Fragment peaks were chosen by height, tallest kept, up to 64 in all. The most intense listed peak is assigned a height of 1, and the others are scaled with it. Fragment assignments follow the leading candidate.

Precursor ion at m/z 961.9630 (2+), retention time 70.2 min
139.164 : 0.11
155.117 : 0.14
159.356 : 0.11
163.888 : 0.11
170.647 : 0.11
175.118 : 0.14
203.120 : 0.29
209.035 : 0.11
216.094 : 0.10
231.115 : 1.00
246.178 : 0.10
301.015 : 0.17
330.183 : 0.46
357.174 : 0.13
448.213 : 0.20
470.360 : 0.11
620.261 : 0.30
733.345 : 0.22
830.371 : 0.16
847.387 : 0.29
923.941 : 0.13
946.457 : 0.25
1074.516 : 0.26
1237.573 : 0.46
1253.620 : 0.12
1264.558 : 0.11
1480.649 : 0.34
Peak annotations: b2 = 231.12, b3 = 330.18, y11 = 1237.57, y13 = 1480.65, y6 = 620.26, a2 = 203.12, y8 = 847.39, y10 = 1074.52, y9 = 946.46, y7 = 733.35, y4 = 448.21, y1 = 175.12, int INE = 357.17
Suggested sequence: VMVINEYQVNLGDESGR [firm]
Elemental formula: C81H131N23O29S | Monoisotopic mass: 1921.9204 Da | Mass error: -4.6 ppm | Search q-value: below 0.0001 | From protein: Putative Fe(2+)-trafficking protein YggX (NITMOv2_1765, A0A0K2GB59) | Measured neutral mass: 1921.911 Da | Order not shown by the fragments: V1-M2, N5-E6, G12-D13, E14-G16

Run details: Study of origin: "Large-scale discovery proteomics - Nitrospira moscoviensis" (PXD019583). Sample: Nitrospira moscoviensis. Experimental condition: run type: fraction series; strain: M-1; genome: NZ_CP011801.1; material: cells; medium: NOB mineral salts medium with nitrite; setting: membrane bioreactor, steady state; extract: soluble protein fraction, high pH reversed-phase fractionated; fraction: high pH fraction 8. Digestion protease: trypsin. Analysis was carried out on Q Exactive.